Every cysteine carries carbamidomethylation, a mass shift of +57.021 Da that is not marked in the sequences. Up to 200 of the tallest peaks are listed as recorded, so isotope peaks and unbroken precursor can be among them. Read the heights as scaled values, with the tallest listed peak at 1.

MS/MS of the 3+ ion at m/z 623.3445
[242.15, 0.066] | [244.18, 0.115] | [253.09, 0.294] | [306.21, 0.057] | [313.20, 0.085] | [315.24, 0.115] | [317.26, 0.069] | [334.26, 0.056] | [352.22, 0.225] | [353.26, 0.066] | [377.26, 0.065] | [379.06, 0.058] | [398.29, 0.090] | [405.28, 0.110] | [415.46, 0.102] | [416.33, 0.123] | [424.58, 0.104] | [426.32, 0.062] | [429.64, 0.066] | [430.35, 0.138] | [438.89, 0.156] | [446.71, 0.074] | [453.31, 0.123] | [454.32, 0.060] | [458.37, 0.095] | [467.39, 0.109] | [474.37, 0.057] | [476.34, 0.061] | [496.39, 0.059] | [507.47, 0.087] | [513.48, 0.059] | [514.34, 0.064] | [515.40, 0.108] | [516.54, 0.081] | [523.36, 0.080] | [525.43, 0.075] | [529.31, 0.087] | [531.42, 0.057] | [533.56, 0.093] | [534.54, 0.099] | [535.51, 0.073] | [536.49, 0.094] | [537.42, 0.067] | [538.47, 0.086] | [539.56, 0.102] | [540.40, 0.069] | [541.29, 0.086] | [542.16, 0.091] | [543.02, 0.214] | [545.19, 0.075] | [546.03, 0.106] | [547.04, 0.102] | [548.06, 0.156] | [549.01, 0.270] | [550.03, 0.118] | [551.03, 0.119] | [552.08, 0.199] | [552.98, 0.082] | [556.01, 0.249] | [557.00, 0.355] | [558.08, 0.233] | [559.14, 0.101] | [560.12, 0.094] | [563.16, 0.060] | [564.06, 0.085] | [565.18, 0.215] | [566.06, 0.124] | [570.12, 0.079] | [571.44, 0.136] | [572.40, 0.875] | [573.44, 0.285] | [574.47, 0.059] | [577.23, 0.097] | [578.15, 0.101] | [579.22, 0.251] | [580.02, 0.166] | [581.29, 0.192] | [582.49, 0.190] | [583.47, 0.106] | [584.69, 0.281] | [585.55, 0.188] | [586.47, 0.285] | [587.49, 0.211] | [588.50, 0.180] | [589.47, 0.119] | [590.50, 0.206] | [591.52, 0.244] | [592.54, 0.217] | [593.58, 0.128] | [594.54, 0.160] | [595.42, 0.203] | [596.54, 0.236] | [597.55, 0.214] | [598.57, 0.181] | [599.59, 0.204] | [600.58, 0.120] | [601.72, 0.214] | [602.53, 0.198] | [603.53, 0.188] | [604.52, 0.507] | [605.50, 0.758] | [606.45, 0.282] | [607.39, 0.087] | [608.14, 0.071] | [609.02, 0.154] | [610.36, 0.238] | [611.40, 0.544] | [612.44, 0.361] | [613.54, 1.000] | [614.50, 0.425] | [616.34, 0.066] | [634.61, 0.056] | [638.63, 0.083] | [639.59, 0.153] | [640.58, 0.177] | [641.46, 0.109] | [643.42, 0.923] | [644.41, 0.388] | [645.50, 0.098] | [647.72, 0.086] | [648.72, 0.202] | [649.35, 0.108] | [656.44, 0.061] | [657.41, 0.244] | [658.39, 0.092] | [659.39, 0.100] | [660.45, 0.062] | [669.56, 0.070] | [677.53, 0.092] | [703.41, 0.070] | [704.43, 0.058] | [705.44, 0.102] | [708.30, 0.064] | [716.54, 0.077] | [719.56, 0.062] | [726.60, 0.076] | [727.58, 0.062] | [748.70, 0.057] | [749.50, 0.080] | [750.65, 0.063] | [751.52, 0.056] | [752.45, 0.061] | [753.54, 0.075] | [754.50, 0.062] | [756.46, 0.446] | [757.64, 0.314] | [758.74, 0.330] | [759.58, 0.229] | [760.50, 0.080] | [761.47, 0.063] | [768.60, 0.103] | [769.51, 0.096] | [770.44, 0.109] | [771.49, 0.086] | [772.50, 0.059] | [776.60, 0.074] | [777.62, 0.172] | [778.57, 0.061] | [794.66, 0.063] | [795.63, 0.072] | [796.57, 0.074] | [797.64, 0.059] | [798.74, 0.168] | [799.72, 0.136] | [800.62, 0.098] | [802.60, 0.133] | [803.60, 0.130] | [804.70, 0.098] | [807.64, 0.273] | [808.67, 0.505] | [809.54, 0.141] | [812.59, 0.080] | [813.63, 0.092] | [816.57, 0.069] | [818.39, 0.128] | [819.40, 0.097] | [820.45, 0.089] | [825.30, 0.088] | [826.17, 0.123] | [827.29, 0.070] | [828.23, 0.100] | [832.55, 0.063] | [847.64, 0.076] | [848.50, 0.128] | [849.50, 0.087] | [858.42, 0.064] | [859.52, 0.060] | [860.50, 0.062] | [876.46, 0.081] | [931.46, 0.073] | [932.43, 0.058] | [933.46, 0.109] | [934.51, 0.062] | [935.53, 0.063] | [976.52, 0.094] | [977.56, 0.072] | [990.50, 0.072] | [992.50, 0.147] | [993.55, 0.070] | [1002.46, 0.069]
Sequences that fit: no reliable match

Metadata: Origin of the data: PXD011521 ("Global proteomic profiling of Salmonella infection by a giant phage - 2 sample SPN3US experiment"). Cleaved with trypsin. Measurements were performed with LTQ Orbitrap Velos as the instrument. Fragment masses are of low resolution, good to about 0.5 m/z.